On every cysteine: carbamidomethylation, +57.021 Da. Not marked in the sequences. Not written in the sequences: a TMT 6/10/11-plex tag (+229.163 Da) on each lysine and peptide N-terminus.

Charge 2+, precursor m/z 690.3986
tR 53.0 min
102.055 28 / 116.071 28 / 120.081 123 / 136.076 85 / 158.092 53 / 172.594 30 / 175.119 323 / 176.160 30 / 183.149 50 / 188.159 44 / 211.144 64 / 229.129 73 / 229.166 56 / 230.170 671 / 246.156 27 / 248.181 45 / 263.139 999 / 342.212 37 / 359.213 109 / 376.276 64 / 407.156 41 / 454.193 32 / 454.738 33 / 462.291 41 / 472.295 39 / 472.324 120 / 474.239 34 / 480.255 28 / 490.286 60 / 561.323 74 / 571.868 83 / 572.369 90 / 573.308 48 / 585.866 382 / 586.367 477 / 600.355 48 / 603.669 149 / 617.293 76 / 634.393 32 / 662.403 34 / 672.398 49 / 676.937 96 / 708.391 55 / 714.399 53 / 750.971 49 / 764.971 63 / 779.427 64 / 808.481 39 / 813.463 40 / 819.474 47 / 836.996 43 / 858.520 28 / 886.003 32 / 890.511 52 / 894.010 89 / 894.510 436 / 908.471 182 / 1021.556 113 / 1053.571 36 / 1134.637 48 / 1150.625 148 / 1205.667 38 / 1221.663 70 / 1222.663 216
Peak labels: 175.12 y1; 246.16 y2; 472.32 y4; 672.40 y6; 819.47 y7; 890.51 y8; 1053.57 y9; 490.29 b2; 561.32 b3; 708.39 b4; 779.43 b5; 908.47 b6; 1021.56 b7; 1134.64 b8; 1205.67 b9; 158.09 y1-NH3; 229.13 y2-NH3; 342.21 y3-NH3; 462.29 a2; 102.06 imm(E); 120.08 imm(F); 136.08 imm(Y); 230.17 whole tag
Best candidate: PYAFAELLAR
Posterior probability: 0.99
Mods: only the fixed ones
Calculated mass: 1378.7812 Da
Matched intensity: 35%
Neutral mass: 1378.783 Da
Stretches of unproven order: none

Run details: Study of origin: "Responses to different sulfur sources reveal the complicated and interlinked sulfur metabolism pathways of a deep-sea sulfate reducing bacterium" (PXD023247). Biological source: Oceanidesulfovibrio marinus. Experimental condition: run type: fraction series; strain: CS1; material: cells. Peptides were produced with trypsin as the protease. Data were collected with HCD fragmentation on Q Exactive Plus.